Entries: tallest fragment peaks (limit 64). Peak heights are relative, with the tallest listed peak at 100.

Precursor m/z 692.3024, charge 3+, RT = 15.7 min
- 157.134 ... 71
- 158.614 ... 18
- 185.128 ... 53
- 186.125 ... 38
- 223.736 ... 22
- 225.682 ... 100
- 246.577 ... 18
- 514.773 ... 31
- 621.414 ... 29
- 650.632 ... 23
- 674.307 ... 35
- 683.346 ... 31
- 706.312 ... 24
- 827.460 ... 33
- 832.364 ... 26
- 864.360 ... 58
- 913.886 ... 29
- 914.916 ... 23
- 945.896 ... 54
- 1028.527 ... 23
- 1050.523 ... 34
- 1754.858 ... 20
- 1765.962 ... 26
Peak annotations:
706.312	y11++
864.360	y14++ +SND
945.896	y15++ +Y
185.128	b2 +LA
674.307	y11-CH4SO++
832.364	y14-CH4SO++
913.886	y15-CH4SO++
157.134	a2
Sequence: LAYSNDGEHWM[Oxidation]VHQDEK, 60%

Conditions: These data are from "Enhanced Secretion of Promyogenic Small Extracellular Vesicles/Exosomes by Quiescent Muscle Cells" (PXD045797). The origin of the sample is Mus musculus. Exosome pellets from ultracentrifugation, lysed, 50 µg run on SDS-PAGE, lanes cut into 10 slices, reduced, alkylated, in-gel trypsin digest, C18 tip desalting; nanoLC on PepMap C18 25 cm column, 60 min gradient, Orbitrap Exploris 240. Sample conditions: strain: C2C12A2 myoblast subclone; material: small extracellular vesicles (exosomes) from culture supernatant; extract: ultracentrifugation exosome pellet, SDS-PAGE in-gel trypsin digest. Digestion was done with trypsin. Instrument used: Orbitrap Exploris 240. Fragmentation used: HCD.